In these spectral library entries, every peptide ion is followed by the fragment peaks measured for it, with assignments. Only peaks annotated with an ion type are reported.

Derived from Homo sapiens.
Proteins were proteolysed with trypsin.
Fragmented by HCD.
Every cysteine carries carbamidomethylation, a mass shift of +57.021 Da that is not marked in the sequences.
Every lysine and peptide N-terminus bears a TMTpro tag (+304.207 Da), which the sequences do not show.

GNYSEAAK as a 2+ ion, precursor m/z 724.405
305.214, 38 = cleaved tag
362.237, 27 = b1
448.284, 15 = a2
451.320, 100 = y1
476.279, 52 = b2
522.357, 63 = y2
593.393, 74 = y3
611.347, 42 = a3
639.342, 53 = b3
698.380, 10 = a4
708.363, 8 = b4-H2O
715.407, 8 = prec-H2O++
715.893, 12 = prec-NH3++
722.435, 30 = y4
726.373, 51 = b4
809.470, 52 = y5
827.419, 20 = a5
837.402, 11 = b5-H2O
855.416, 98 = b5
898.460, 10 = a6
926.453, 98 = b6
972.535, 20 = y6
997.490, 55 = b7
1086.576, 14 = y7
Probability: 0.99

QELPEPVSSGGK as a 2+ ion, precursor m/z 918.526
227.103, 6 = int(PE)
305.215, 19 = cleaved tag
405.279, 8 = a1
423.224, 5 = int(PEPV)
433.274, 34 = b1
451.321, 26 = y1
468.281, 3 = y7++
508.343, 11 = y2
534.322, 14 = a2
562.316, 100 = b2
565.364, 20 = y3
647.406, 22 = a3
652.395, 20 = y4
675.400, 79 = b3
739.427, 33 = y5
772.457, 4 = b4
838.498, 4 = y6
873.502, 9 = a5
901.495, 31 = b5
935.548, 76 = y7
1064.596, 5 = y8
1097.621, 9 = b7
1143.633, 4 = y9-H2O
1161.644, 58 = y9
1274.727, 8 = y10
1403.767, 4 = y11
Probability: 0.99